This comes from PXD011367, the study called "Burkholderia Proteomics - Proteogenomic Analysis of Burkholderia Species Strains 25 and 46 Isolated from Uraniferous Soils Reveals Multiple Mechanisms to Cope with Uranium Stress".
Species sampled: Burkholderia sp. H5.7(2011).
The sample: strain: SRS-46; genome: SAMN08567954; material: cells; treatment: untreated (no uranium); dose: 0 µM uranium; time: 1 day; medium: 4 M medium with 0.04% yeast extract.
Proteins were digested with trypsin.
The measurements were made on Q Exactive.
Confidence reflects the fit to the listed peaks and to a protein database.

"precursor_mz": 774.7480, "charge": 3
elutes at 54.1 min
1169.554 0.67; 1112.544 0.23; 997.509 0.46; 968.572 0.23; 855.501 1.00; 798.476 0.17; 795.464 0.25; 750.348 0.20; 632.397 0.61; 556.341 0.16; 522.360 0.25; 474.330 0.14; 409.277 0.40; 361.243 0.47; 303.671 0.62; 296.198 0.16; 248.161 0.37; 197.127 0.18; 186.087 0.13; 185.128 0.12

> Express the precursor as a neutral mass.
Neutral mass = 3 × (m/z − 1.00728) = 2321.222 Da.

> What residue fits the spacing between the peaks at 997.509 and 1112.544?
Delta = 115.035; match: aspartate (D) (residue mass 115.027).

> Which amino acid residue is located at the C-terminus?
Lysine (K)

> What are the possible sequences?
1) IPVVLFEGINAGDSDYSAIITK, probability 99%

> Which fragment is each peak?
855.501 -> b8+, 1169.554 -> y11+, 632.397 -> y6+, 361.243 -> y3+, 997.509 -> y9+, 409.277 -> b4+, 248.161 -> y2+, 522.360 -> b5+, 795.464 -> y7+, 1112.544 -> y10+, 968.572 -> b9+, 197.127 -> internal PV, 798.476 -> b7+, 296.198 -> internal PVV, 474.330 -> y4+, 186.087 -> internal NA, 185.128 -> internal AI

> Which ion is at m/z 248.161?
At m/z 248.161: y2+, corresponding to the last 2 residues (TK), charge 1+.